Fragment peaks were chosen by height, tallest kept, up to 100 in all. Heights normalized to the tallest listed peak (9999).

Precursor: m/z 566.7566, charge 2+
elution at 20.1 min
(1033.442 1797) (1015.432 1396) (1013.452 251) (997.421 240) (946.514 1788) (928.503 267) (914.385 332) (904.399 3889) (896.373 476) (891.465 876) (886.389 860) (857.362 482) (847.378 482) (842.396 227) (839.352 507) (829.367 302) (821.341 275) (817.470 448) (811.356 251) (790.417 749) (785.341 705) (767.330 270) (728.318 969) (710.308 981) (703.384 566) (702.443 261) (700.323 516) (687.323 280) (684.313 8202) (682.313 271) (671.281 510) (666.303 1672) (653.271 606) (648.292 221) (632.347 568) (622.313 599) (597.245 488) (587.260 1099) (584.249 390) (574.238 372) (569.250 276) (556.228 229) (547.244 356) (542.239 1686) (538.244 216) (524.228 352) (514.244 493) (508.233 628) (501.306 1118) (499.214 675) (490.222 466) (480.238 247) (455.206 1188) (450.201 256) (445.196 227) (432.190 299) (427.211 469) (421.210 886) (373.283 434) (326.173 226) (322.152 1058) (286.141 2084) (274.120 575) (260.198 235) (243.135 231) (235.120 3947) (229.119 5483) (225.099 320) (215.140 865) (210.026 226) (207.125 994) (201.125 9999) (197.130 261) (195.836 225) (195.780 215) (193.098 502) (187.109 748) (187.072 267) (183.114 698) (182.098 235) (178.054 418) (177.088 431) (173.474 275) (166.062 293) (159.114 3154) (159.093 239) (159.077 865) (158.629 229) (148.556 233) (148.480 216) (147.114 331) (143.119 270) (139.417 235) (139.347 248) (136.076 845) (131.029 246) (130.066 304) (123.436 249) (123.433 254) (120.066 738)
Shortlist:
1) VEGYPHSWGT: almost certain, 99%
Molecular formula: C52H69N13O16 | Calculated monoisotopic mass: 1131.4985 Da | Precursor mass error: +0.1 ppm | Backbone bonds with an ion: 8 of 9 | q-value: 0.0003 | Observed mass: 1131.499 Da | Order not fixed by the main ion series: S7-W8
Annotated peaks:
120.066  y1
136.076  imm(Y)
159.077  y2-H2O
159.093  imm(W)
177.088  y2
187.072  internal EG
201.125  a2
207.125  internal PH-CO
225.099  internal HS
229.119  b2
235.120  internal PH
274.120  internal SW
286.141  b3
322.152  internal PHS
432.190  y4-H2O
450.201  y4
455.206  internal GYPH
508.233  internal PHSW
569.250  y5-H2O
587.260  y5
666.303  y6-H2O
684.313  y6
829.367  y7-H2O
847.378  y7
886.389  y8-H2O
904.399  y8
1013.452  b9
1015.432  y9-H2O
1033.442  y9

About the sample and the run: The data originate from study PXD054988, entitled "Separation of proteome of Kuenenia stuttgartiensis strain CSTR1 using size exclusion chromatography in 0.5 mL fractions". Organism of origin: Candidatus Kuenenia stuttgartensis. Sample details: run type: fraction series; strain: CSTR1; material: cell extract; extract: size exclusion fraction F17 (0.5 mL); fraction: F17. Proteins were digested with trypsin. These are HCD spectra acquired on Orbitrap Fusion.